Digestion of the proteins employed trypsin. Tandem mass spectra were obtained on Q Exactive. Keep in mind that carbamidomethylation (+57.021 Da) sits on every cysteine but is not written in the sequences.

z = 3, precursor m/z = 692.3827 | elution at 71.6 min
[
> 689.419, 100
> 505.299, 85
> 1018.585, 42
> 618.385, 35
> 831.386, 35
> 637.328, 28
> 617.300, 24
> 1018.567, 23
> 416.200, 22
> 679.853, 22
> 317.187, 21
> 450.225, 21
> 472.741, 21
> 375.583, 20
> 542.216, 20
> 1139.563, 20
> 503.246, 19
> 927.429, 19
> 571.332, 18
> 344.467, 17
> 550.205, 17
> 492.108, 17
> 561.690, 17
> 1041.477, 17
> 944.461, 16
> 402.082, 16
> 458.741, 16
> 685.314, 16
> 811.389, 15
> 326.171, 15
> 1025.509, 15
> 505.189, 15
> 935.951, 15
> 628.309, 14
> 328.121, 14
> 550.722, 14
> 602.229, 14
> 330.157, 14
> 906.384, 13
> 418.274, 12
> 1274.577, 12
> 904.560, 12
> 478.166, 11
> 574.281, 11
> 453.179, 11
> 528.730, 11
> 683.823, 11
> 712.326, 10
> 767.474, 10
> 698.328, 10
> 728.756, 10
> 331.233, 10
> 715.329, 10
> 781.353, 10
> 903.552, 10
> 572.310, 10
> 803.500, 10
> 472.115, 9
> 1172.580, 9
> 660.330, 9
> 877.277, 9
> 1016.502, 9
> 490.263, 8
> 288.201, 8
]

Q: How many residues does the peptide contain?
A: Number of residues: 20.

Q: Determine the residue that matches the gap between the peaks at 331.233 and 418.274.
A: That is a gap of 87.041, so it matches serine (S) (residue mass 87.032).

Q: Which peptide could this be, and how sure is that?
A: TKDTGAQELLDTLALSSAIK 99%

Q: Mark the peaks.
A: 689.419 (y7) | 505.299 (y5) | 1018.585 (y10) | 618.385 (y6) | 831.386 (b8) | 637.328 (b12^2) | 416.200 (b8^2) | 317.187 (a3) | 472.741 (b9^2) | 503.246 (b5) | 927.429 (b9-NH3) | 944.461 (b9) | 685.314 (b7-NH3) | 628.309 (b12-H2O^2) | 418.274 (y4) | 574.281 (b6) | 331.233 (y3) | 903.552 (y9) | 1172.580 (b11)

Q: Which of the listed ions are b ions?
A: b5, b6, b8, b9, b11 and b12.